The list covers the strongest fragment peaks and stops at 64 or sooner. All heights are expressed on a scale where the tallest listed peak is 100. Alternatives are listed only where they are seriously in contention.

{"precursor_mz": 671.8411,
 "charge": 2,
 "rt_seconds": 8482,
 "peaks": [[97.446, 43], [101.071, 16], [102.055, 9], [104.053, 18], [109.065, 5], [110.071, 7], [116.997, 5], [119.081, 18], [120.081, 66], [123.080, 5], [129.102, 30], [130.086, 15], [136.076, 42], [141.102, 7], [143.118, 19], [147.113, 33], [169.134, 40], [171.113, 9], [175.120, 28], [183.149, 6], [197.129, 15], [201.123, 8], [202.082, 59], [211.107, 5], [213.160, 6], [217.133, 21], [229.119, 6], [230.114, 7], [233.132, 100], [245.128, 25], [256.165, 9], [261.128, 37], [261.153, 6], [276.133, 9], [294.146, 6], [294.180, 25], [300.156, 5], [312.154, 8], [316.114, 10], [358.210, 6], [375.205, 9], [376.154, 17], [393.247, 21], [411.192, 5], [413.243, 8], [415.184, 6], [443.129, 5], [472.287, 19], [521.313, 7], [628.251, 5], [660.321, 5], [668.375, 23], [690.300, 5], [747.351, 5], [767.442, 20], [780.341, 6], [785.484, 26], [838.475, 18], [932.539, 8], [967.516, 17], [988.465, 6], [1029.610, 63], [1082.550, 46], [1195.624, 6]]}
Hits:
1. M(ox)LDEAVFQVFK (confident)
PTMs: oxidation on M1 | Monoisotopic mass: 1341.6639 Da | Error: +2.8 ppm | Intensity explained: 55% | Protein's organism: Mus musculus | Stretches of unproven order: none
Ions assigned: y1 (147.113), y2 (294.180), y3 (393.247), y4 (521.313), y5 (668.375), y6 (767.442), y7 (838.475), y8 (967.516), y9 (1082.550), y10 (1195.624), b2 (261.128), b3 (376.154), y1-H2O (129.102), y1-NH3 (130.086), b2-CH4SO (197.129), b3-CH4SO (312.154), a2 (233.132), internal AV-CO (143.118), internal AV (171.113), internal LD-CO (201.123), internal LD (229.119), internal FQ (276.133), internal EAV (300.156), internal DEA (316.114), internal VFQ (375.205), internal DEAV (415.184), imm. Q (101.071), imm. E (102.055), imm. M (104.053), imm. F (120.081)

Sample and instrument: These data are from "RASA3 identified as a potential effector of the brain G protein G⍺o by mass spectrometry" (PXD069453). The sample comes from Mus musculus. Cleavage enzyme: trypsin. MS instrument: Q Exactive Plus | fragmentation: HCD.